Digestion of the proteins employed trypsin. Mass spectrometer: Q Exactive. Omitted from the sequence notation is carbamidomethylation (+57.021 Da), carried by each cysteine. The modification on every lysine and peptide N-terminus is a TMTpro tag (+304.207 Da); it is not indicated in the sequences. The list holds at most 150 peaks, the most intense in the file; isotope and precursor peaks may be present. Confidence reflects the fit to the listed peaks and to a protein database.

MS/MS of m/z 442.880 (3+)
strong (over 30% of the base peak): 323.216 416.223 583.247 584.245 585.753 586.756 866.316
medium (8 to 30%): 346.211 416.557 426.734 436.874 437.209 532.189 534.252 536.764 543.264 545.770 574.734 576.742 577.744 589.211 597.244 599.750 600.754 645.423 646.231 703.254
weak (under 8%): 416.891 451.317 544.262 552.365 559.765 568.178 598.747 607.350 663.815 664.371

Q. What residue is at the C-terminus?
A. Residue: arginine (R).

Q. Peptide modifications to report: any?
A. Yes. Mods: phosphorylation on Y7.

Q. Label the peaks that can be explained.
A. y4 at 532.189, y5 at 589.211, y6 at 646.231, y7 at 703.254, y8 at 866.316, b6²⁺ at 426.734, b2-NH3 at 607.350, b3-NH3 at 664.371, precursor-H2O³⁺ at 436.874, precursor²⁺ at 663.815, precursor-H2O³⁺ M+1 at 437.209

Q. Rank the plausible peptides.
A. RYGGGGY(+79.97)GR 99%

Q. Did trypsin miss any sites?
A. Count: 1. Location: after R1.